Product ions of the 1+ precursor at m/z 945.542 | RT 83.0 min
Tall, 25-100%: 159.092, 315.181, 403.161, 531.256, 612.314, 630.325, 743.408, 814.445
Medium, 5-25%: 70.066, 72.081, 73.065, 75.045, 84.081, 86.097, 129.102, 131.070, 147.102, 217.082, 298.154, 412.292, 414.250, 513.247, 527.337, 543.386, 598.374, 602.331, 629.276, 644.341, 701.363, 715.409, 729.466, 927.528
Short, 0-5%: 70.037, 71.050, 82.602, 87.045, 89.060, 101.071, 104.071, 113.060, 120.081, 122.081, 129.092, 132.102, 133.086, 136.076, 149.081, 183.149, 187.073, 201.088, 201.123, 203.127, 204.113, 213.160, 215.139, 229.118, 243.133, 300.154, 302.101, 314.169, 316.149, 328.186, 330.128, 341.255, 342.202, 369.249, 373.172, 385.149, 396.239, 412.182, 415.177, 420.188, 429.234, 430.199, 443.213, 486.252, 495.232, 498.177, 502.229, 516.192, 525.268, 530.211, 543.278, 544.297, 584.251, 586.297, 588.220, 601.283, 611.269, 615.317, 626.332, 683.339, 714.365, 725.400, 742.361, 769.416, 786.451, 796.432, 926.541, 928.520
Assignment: TDWKVIAI
Confidence: 99%
Close rivals: none found
Mods: none
Molecular formula: C45H72N10O12
Theoretical neutral mass: 944.5331 Da
Matched intensity: 65%
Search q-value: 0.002
Protein match: Inorganic pyrophosphatase (PPA1, Q15181)
Taxon: Homo sapiens
Stretches of unproven order: T1-D2
Ions assigned:
132.102,y1
543.386,y5
729.466,y6
217.082,b2
403.161,b3
531.256,b4
630.325,b5
743.408,b6
814.445,b7
513.247,b4-H2O
612.314,b5-H2O
725.400,b6-H2O
796.432,b7-H2O
602.331,a5
715.409,a6
786.451,a7
927.528,p-H2O
928.520,p-NH3
213.160,int VI
315.181,int WK
341.255,int KVI
412.292,int KVIA
414.250,int WKV
527.337,int WKVI
72.081,immonium V
84.081,immonium K-NH3
86.097,immonium L/I
159.092,immonium W

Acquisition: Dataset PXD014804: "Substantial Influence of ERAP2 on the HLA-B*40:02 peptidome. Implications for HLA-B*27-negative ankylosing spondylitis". Taxon: Homo sapiens. HLA class I peptides immunopurified from 1x10^9 cells with W6/32 antibody, eluted with 1% TFA, 5 kDa filtered; Reprosil C18-Aqua capillary column, 180 min 7-40% acetonitrile gradient, Q Exactive Plus data-dependent MS/MS. Recorded for this sample: strain: HMy2.C1R transfected with HLA-B*40:02; material: B lymphoblastoid cells; extract: HLA class I-bound peptides (W6/32 immunoaffinity, acid elution). Protease: none. Peptides were fragmented with HCD.